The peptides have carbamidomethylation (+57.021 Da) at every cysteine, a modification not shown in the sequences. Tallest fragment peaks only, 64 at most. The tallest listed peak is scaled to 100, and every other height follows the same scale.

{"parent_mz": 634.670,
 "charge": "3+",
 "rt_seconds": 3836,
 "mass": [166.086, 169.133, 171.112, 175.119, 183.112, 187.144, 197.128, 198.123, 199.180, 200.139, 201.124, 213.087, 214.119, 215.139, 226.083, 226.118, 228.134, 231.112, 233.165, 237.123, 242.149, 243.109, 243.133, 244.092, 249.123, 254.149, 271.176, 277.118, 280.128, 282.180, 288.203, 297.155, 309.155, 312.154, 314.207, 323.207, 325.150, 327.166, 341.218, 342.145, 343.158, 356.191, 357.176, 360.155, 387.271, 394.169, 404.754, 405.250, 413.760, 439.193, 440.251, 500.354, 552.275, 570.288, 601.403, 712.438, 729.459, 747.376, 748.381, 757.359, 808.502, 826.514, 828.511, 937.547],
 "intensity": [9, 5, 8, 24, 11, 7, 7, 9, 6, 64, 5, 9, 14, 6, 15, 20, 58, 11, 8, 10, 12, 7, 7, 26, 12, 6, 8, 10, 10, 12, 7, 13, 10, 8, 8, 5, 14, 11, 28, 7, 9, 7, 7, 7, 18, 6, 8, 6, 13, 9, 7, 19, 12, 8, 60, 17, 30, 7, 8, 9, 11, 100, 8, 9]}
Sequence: ENVNIEFTEPQTIVIR (high)
Calculated monoisotopic mass: 1900.9894 Da
Bonds covered: 10 of 15
Source protein: 30 kDa heat shock protein (MMYC01_205495, A0A175W4N5)
Residues: 82-97
Precursor neutral mass: 1900.988 Da
Residues whose order the peaks leave open: E1-N2, N4-I5, E6-E9
Peaks accounted for: 175.119 is y_1+, 288.203 is y_2+, 387.271 is y_3+, 500.354 is y_4+, 601.403 is y_5+, 729.459 is y_6+, 826.514 is y_7+, 413.760 is y_7++, 244.092 is b_2+, 343.158 is b_3+, 570.288 is b_5+, 271.176 is y_2-NH3+, 712.438 is y_6-NH3+, 808.502 is y_7-H2O+, 404.754 is y_7-H2O++, 405.250 is y_7-NH3++, 937.547 is y_8-H2O+, 226.083 is b_2-H2O+, 325.150 is b_3-H2O+, 439.193 is b_4-H2O+, 552.275 is b_5-H2O+, 187.144 is int TI-CO, 197.128 is int TI-H2O, 198.123 is int PQ-CO, 200.139 is int NI-CO, 214.119 is int NV, 215.139 is int TI, 226.118 is int PQ, 228.134 is int NI, 231.112 is int FT-H2O, 243.133 is int IE, 249.123 is int FT, 277.118 is int EF, 309.155 is int PQT-H2O, 314.207 is int TIV, 327.166 is int PQT, 357.176 is int NIE, 440.251 is int PQTI

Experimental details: The sample was sourced from Madurella mycetomatis. Conditions of this sample: strain: MM55; material: mycelia; treatment: iron limitation; time: 7 days; medium: iron-deplete yeast nitrogen base with glucose and glutamine, pH 6.5; extract: SDS lysate, FASP tryptic digest. The digestion used trypsin. The fragmentation method was HCD, and the measurements were made on Q Exactive.